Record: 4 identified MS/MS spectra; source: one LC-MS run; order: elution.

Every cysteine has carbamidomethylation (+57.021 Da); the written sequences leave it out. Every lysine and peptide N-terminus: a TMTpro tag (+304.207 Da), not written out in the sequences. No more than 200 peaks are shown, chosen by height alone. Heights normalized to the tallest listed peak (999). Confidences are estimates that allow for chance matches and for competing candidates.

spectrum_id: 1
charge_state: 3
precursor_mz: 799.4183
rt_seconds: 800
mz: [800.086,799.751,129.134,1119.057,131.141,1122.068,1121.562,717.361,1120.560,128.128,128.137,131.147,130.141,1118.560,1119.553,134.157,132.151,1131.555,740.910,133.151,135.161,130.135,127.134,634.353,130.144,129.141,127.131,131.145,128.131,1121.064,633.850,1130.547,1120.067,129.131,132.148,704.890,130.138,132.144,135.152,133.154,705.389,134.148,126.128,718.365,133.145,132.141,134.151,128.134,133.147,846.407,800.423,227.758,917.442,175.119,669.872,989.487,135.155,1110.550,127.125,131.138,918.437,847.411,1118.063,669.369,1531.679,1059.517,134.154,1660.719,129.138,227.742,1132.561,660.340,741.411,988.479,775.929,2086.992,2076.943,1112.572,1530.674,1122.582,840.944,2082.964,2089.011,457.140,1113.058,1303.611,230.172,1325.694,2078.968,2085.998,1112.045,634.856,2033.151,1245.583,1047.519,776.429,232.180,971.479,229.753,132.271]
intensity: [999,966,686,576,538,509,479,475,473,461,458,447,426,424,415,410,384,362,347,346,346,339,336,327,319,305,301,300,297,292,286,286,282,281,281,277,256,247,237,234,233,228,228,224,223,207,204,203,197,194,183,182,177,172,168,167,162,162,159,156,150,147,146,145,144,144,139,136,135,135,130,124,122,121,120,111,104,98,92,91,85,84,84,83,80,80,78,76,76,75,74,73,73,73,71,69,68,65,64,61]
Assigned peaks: y(1) (175.12) | y(8) (660.34) | y(9) (717.36) | y(10) (846.41) | y(11) (917.44) | y(12) (988.48) | y(13) (1059.52) | y(14) (1130.55) | y(15) (1245.58) | y(20) (1530.67) | b(8)++ (633.85) | b(9)++ (669.37) | b(10)++ (704.89) | b(12)++ (775.93) | reporter ion (126.13) | reporter ion (127.13) | reporter ion (127.13) | reporter ion (127.13) | reporter ion (128.13) | reporter ion (128.13) | reporter ion (128.13) | reporter ion (128.14) | reporter ion (129.13) | reporter ion (129.13) | reporter ion (129.14) | reporter ion (129.14) | reporter ion (130.14) | reporter ion (130.14) | reporter ion (130.14) | reporter ion (130.14) | reporter ion (131.14) | reporter ion (131.14) | reporter ion (131.15) | reporter ion (131.15) | reporter ion (132.14) | reporter ion (132.14) | reporter ion (132.15) | reporter ion (132.15) | reporter ion (133.15) | reporter ion (133.15) | reporter ion (133.15) | reporter ion (133.15) | reporter ion (134.15) | reporter ion (134.15) | reporter ion (134.15) | reporter ion (134.16) | reporter ion (135.15) | reporter ion (135.16) | reporter ion (135.16) | b(8)++ 13C (634.35) | b(8)++ 13C2 (634.86) | b(9)++ 13C (669.87) | b(10)++ 13C (705.39) | y(9) 13C (718.37) | b(12)++ 13C (776.43) | y(10) 13C (847.41) | y(11) 13C (918.44) | y(14) 13C (1131.56) | y(14) 13C2 (1132.56) | y(20) 13C (1531.68)
Candidate: KEGGGGGDAAAAEGGAGAAASR (confidence 90%)
Mods: only the fixed ones; Precursor mass error: -0.3 ppm; Source protein: Kinase suppressor of Ras 1 (KSR1, Q8IVT5); Position in protein: 15-36; Observed mass: 2395.233 Da

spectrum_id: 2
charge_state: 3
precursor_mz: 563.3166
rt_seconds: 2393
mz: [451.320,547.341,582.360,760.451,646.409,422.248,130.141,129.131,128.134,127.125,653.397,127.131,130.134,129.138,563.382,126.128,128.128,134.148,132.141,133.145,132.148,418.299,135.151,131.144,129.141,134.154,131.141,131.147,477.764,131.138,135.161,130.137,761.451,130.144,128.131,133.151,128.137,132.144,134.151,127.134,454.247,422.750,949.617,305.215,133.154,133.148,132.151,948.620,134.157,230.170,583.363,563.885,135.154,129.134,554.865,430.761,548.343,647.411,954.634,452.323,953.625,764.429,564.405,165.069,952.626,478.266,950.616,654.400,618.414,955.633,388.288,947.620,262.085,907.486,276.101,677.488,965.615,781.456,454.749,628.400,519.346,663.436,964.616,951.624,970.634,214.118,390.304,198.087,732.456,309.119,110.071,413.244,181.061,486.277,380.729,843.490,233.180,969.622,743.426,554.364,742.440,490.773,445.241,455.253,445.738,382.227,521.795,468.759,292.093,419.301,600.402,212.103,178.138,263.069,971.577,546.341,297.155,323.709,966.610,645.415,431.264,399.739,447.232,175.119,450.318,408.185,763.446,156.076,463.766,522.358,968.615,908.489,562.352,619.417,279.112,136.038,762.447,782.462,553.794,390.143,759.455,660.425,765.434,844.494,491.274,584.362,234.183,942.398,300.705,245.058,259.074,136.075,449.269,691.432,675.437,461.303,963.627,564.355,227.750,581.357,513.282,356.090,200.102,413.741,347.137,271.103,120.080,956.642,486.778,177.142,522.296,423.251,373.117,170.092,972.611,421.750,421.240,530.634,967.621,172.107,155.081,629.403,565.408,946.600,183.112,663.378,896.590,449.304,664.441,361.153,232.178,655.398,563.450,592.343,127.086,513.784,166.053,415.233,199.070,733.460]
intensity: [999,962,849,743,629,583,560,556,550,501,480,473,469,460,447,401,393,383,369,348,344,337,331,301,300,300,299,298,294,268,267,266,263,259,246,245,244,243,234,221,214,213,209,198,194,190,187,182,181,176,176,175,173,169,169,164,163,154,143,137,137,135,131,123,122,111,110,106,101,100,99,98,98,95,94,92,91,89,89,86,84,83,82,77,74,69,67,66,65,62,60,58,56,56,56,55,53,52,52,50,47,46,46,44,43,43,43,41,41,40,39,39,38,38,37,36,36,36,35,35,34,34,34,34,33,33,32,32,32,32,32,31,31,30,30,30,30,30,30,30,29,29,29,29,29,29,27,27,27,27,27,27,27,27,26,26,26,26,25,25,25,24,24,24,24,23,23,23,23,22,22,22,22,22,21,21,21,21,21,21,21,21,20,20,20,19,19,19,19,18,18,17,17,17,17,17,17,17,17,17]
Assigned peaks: y(1) (451.32) | y(2) (582.36) | y(3) (653.40) | y(4) (781.46) | b(1) (418.30) | b(2) (547.34) | b(3) (646.41) | b(4) (760.45) | b(5) (907.49) | y(4)-H2O (763.45) | y(4)-NH3 (764.43) | b(3)-H2O (628.40) | b(4)-H2O (742.44) | b(4)-NH3 (743.43) | b(5)-CH4SO (843.49) | a(1) (390.30) | a(2) (519.35) | a(3) (618.41) | a(4) (732.46) | int. QA-CO (172.11) | int. QA (200.10) | int. VN (214.12) | int. NM(+15.99) (262.09) | int. M(+15.99)Q (276.10) | int. M(+15.99)QA (347.14) | int. VNM(+15.99) (361.15) | int. NM(+15.99)Q (390.14) | intact tag (305.22) | reporter ion (126.13) | reporter ion (127.13) | reporter ion (127.13) | reporter ion (127.13) | reporter ion (128.13) | reporter ion (128.13) | reporter ion (128.13) | reporter ion (128.14) | reporter ion (129.13) | reporter ion (129.13) | reporter ion (129.14) | reporter ion (129.14) | reporter ion (130.13) | reporter ion (130.14) | reporter ion (130.14) | reporter ion (130.14) | reporter ion (131.14) | reporter ion (131.14) | reporter ion (131.14) | reporter ion (131.15) | reporter ion (132.14) | reporter ion (132.14) | reporter ion (132.15) | reporter ion (132.15) | reporter ion (133.15) | reporter ion (133.15) | reporter ion (133.15) | reporter ion (133.15) | reporter ion (134.15) | reporter ion (134.15) | reporter ion (134.15) | reporter ion (134.16) | reporter ion (135.15) | reporter ion (135.15) | reporter ion (135.16) | b(1) 13C (419.30) | y(1) 13C (452.32) | b(2) 13C (548.34) | y(2) 13C (583.36) | y(2) 13C2 (584.36) | a(3) 13C (619.42) | b(3)-H2O 13C (629.40) | b(3) 13C (647.41) | y(3) 13C (654.40) | y(3) 13C2 (655.40) | a(4) 13C (733.46) | b(4) 13C (761.45) | y(4)-NH3 13C (765.43) | y(4) 13C (782.46) | b(5)-CH4SO 13C (844.49) | b(5) 13C (908.49)
Candidate: LEVNM(+15.99)QAMK (confidence 99%)
Mods: oxidation on M5; Precursor mass error: -0.8 ppm; Source protein: Myosin-10 (MYH10, P35580); Position in protein: 1565-1573; Observed mass: 1686.928 Da

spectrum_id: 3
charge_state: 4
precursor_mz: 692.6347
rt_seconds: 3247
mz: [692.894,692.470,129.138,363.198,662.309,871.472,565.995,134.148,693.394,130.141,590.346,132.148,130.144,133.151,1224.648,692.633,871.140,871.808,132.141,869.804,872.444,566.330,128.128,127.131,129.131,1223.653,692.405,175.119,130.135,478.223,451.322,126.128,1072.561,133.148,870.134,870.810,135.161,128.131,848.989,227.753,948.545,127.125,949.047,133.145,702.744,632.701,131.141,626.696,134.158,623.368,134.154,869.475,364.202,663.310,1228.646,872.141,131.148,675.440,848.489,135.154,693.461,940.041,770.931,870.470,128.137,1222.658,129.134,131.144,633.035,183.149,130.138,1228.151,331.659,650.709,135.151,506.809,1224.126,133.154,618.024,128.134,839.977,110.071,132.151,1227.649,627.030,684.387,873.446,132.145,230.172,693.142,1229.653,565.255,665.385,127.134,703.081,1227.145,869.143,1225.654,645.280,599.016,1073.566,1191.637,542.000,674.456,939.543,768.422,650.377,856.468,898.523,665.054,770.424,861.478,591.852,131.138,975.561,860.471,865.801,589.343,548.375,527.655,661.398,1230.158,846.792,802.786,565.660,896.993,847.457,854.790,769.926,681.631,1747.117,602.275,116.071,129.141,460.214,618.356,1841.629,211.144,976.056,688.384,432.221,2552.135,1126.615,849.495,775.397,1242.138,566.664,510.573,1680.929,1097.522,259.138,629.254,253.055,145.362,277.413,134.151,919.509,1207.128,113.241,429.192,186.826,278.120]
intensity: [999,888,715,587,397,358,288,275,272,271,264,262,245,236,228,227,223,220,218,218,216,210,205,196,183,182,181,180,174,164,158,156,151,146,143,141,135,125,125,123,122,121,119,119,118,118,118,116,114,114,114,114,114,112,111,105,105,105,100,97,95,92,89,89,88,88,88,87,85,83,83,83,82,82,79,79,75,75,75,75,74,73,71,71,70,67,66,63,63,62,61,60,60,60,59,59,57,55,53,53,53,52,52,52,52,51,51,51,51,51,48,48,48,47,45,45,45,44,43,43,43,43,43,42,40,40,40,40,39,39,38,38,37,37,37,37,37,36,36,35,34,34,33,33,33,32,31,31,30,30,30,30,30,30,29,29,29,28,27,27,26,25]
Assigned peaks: y(1) (175.12) | y(3) (363.20) | y(4) (478.22) | y(5) (565.26) | y(6) (662.31) | y(6)++ (331.66) | y(7) (775.40) | y(8) (872.44) | y(10) (1072.56) | b(4)++ (506.81) | b(9)+++ (527.66) | b(10)++ (848.49) | b(10)+++ (566.00) | b(11)+++ (599.02) | b(12)++ (948.55) | b(12)+++ (632.70) | b(13)+++ (665.05) | b(14)+++ (702.74) | y(2)-NH3 (259.14) | y(4)-H2O (460.21) | y(6)-NH3 (645.28) | b(7)-NH3++ (661.40) | b(10)-NH3++ (839.98) | b(12)-H2O++ (939.54) | b(12)-NH3++ (940.04) | p-NH3++++ (688.38) | p++++ (692.63) | int. PI-CO (183.15) | int. PI (211.14) | reporter ion (126.13) | reporter ion (127.13) | reporter ion (127.13) | reporter ion (127.13) | reporter ion (128.13) | reporter ion (128.13) | reporter ion (128.13) | reporter ion (128.14) | reporter ion (129.13) | reporter ion (129.13) | reporter ion (129.14) | reporter ion (129.14) | reporter ion (130.14) | reporter ion (130.14) | reporter ion (130.14) | reporter ion (130.14) | reporter ion (131.14) | reporter ion (131.14) | reporter ion (131.14) | reporter ion (131.15) | reporter ion (132.14) | reporter ion (132.15) | reporter ion (132.15) | reporter ion (132.15) | reporter ion (133.15) | reporter ion (133.15) | reporter ion (133.15) | reporter ion (133.15) | reporter ion (134.15) | reporter ion (134.15) | reporter ion (134.15) | reporter ion (134.16) | reporter ion (135.15) | reporter ion (135.15) | reporter ion (135.16) | y(3) 13C (364.20) | b(10)+++ 13C (566.33) | b(10)+++ 13C2 (566.66) | b(12)+++ 13C (633.04) | y(6) 13C (663.31) | b(13)+++ 13C (665.39) | b(14)+++ 13C (703.08) | b(10)++ 13C (848.99) | b(10)++ 13C2 (849.50) | y(8) 13C (873.45) | b(12)++ 13C (949.05) | y(10) 13C (1073.57)
Candidate: SGMKIGRIEDVTPIPSDSTR (confidence 99%)
Mods: only the fixed ones; Precursor mass error: -3.5 ppm; Source protein: Small ribosomal subunit protein uS11 (RPS14, P62263); Position in protein: 122-141; Observed mass: 2766.510 Da

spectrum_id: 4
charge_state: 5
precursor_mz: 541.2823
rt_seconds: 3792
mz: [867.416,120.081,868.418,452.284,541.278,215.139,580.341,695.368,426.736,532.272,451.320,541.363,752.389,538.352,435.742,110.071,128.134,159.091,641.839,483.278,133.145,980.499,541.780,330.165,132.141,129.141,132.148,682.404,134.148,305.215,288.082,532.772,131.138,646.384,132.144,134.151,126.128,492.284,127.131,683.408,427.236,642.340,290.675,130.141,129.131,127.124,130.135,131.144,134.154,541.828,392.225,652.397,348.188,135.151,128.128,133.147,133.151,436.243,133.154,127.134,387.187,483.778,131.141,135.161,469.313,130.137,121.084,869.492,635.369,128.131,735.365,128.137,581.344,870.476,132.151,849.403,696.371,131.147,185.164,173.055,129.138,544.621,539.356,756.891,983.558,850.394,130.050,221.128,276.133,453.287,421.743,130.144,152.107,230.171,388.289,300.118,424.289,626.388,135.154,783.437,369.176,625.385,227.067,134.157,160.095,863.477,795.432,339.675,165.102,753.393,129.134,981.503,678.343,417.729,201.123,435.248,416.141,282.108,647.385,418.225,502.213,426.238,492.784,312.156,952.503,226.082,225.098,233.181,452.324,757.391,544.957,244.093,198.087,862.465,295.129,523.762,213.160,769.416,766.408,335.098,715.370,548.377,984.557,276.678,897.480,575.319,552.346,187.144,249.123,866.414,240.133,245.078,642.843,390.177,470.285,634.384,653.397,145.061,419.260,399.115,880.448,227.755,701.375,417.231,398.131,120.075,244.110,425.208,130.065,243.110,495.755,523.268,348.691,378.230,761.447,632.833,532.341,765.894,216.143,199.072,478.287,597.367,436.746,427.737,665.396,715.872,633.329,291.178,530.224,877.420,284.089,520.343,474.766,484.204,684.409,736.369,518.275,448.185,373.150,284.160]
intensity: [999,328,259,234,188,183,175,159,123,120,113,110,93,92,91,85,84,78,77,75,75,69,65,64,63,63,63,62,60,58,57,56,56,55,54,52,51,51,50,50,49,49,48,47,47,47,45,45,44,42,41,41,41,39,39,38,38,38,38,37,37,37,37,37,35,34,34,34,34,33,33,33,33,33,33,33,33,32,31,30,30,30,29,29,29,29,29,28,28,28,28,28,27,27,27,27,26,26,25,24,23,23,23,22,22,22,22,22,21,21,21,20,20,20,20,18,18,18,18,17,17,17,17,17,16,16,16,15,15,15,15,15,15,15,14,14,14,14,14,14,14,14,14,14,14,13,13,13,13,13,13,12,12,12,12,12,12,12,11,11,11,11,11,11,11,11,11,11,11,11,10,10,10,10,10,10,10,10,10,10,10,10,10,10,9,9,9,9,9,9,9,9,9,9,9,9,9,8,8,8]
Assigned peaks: y(1) (451.32) | y(2) (538.35) | y(3) (652.40) | y(5) (897.48) | b(1) (419.26) | b(2) (532.34) | b(3) (646.38) | b(4) (783.44) | b(4)++ (392.23) | b(5) (870.48) | b(5)++ (435.74) | b(6) (983.56) | b(6)++ (492.28) | b(9)++ (641.84) | b(10)++ (715.37) | b(11)++ (765.89) | y(2)-H2O (520.34) | y(3)-H2O (634.38) | y(3)-NH3 (635.37) | y(5)-NH3 (880.45) | b(5)-H2O++ (426.74) | b(6)-H2O++ (483.28) | b(8)-H2O++ (575.32) | b(9)-H2O++ (632.83) | b(11)-H2O++ (756.89) | int. PSD-H2O (282.11) | int. PSD (300.12) | int. FQN (390.18) | imm. H (110.07) | imm. F (120.08) | intact tag (305.22) | reporter ion (126.13) | reporter ion (127.12) | reporter ion (127.13) | reporter ion (127.13) | reporter ion (128.13) | reporter ion (128.13) | reporter ion (128.13) | reporter ion (128.14) | reporter ion (129.13) | reporter ion (129.13) | reporter ion (129.14) | reporter ion (129.14) | reporter ion (130.14) | reporter ion (130.14) | reporter ion (130.14) | reporter ion (130.14) | reporter ion (131.14) | reporter ion (131.14) | reporter ion (131.14) | reporter ion (131.15) | reporter ion (132.14) | reporter ion (132.14) | reporter ion (132.15) | reporter ion (132.15) | reporter ion (133.15) | reporter ion (133.15) | reporter ion (133.15) | reporter ion (133.15) | reporter ion (134.15) | reporter ion (134.15) | reporter ion (134.15) | reporter ion (134.16) | reporter ion (135.15) | reporter ion (135.15) | reporter ion (135.16) | imm. F 13C (121.08) | b(5)-H2O++ 13C (427.24) | b(5)-H2O++ 13C2 (427.74) | b(5)++ 13C (436.24) | b(5)++ 13C2 (436.75) | y(1) 13C (452.32) | b(6)-H2O++ 13C (483.78) | b(6)++ 13C (492.78) | y(2) 13C (539.36) | b(9)-H2O++ 13C (633.33) | b(9)++ 13C (642.34) | b(9)++ 13C2 (642.84) | b(3) 13C (647.39) | y(3) 13C (653.40) | b(10)++ 13C (715.87) | b(11)-H2O++ 13C (757.39) | b(6) 13C (984.56)
Candidate: NLNHSLPSDFTFQNMNSK (confidence 99%)
Mods: only the fixed ones; Precursor mass error: -1.0 ppm; Source protein: Serine/threonine-protein kinase 38 (STK38, Q15208); Position in protein: 248-265; Observed mass: 2701.375 Da

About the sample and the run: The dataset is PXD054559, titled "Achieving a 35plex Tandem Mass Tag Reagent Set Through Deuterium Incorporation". The sample is from Homo sapiens. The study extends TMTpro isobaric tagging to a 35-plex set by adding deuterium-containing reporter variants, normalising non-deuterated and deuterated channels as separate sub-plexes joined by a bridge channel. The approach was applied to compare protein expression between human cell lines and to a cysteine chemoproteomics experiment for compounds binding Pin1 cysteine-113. The digestion used trypsin. Fragmentation by HCD.